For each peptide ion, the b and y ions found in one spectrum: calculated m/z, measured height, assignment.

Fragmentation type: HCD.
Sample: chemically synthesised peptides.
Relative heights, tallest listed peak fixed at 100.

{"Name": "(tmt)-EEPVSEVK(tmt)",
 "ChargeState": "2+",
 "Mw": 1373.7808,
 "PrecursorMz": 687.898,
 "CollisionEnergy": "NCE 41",
 "mzs": [359.213, 376.276, 475.344, 488.255, 585.308, 604.387, 684.377, 691.419, 771.409, 790.487, 887.540, 900.451, 999.520, 1016.583],
 "intensities": [97, 74, 43, 100, 17, 15, 30, 53, 16, 5, 89, 47, 23, 21],
 "label": ["b1", "y1", "y2", "b2", "b3", "y3", "b4", "y4", "b5", "y5", "y6", "b6", "b7", "y7"]}

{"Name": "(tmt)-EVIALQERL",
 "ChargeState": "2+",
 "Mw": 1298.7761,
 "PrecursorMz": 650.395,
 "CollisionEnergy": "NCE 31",
 "mzs": [132.102, 288.203, 359.213, 458.281, 545.304, 571.365, 584.848, 642.402, 658.388, 729.425, 755.486, 842.509, 883.545, 941.578, 1012.588],
 "intensities": [4, 36, 53, 41, 10, 49, 48, 100, 12, 22, 38, 26, 21, 32, 20],
 "label": ["y1", "y2", "b1", "b2", "y4", "b3", "b8^2+", "b4", "y5", "y6", "b5", "y7", "b6", "y8", "b7"]}

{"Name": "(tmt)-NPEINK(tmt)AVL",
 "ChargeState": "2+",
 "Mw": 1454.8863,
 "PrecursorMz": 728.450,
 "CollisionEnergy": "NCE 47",
 "mzs": [231.170, 344.213, 441.266, 570.308, 577.850, 613.369, 659.465, 683.393, 773.508, 797.435, 886.592, 1112.688],
 "intensities": [13, 100, 12, 52, 9, 4, 9, 10, 9, 12, 5, 5],
 "label": ["y2", "b1", "b2", "b3", "b6^2+", "b7^2+", "y4", "b4", "y5", "b5", "y6", "y8"]}

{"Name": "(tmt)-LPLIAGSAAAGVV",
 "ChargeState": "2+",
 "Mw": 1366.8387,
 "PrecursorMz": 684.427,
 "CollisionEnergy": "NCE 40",
 "mzs": [118.086, 217.155, 343.254, 440.307, 553.391, 666.475, 737.512, 794.534, 881.566, 952.603, 1023.640, 1094.677, 1151.699],
 "intensities": [2, 5, 64, 4, 60, 100, 24, 18, 15, 12, 9, 8, 5],
 "label": ["y1", "y2", "b1", "b2", "b3", "b4", "b5", "b6", "b7", "b8", "b9", "b10", "b11"]}

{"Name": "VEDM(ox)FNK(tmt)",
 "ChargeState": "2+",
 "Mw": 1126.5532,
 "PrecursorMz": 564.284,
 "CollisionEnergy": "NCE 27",
 "mzs": [229.118, 344.145, 376.276, 392.715, 450.228, 490.319, 491.181, 514.750, 637.387, 638.249, 752.292, 784.422, 899.449, 1028.492],
 "intensities": [28, 29, 49, 22, 60, 100, 24, 13, 97, 11, 2, 14, 37, 3],
 "label": ["b2", "b3", "y1", "y4^2+", "y5^2+", "y2", "b4", "y6^2+", "y3", "b5", "b6", "y4", "y5", "y6"]}

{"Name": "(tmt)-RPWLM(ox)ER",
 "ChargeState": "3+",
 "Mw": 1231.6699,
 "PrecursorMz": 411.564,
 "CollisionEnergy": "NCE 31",
 "mzs": [175.119, 193.639, 304.162, 335.205, 386.271, 391.747, 451.197, 465.265, 529.786, 564.281, 750.360, 847.413],
 "intensities": [100, 14, 10, 5, 8, 13, 17, 12, 18, 11, 4, 4],
 "label": ["y1", "b1^2+", "y2", "b3^2+", "b1", "b4^2+", "y3", "b5^2+", "b6^2+", "y4", "y5", "y6"]}

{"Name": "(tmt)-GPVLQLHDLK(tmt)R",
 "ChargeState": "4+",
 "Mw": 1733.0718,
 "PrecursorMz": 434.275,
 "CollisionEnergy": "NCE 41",
 "mzs": [175.119, 178.130, 287.192, 299.854, 323.234, 380.748, 384.244, 449.277, 483.313, 505.819, 569.848, 596.397, 626.390, 645.461, 724.456, 760.488],
 "intensities": [20, 1, 100, 5, 23, 11, 14, 23, 74, 16, 8, 18, 5, 3, 7, 3],
 "label": ["y1", "y2^3+", "b1", "y5^3+", "y3^2+", "y4^2+", "b2", "y5^2+", "b3", "y6^2+", "y7^2+", "b4", "y8^2+", "y3", "b5", "y4"]}

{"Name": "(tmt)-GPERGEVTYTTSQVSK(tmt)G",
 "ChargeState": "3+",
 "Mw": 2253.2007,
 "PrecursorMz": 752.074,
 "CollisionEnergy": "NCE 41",
 "mzs": [287.192, 335.198, 428.230, 433.297, 477.764, 513.287, 520.329, 528.288, 609.819, 619.398, 660.343, 710.867, 747.456, 754.383, 818.412, 834.488, 855.452, 935.536, 1036.584, 1055.568, 1218.632],
 "intensities": [12, 8, 35, 30, 7, 14, 100, 15, 23, 48, 22, 13, 19, 16, 15, 28, 11, 16, 10, 8, 5],
 "label": ["b1", "b4^2+", "b6^2+", "y2", "b7^2+", "b3", "y3", "b8^2+", "b9^2+", "y4", "b10^2+", "b11^2+", "y5", "b12^2+", "b13^2+", "y6", "b6", "y7", "y8", "b8", "b9"]}

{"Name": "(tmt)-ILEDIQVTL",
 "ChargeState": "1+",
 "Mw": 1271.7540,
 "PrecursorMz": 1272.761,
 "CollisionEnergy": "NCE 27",
 "mzs": [343.254, 456.338, 460.277, 585.381, 700.408, 813.492, 930.514, 941.551, 1040.619, 1141.667],
 "intensities": [14, 13, 1, 18, 65, 53, 1, 82, 100, 37],
 "label": ["b1", "b2", "y4", "b3", "b4", "b5", "y8", "b6", "b7", "b8"]}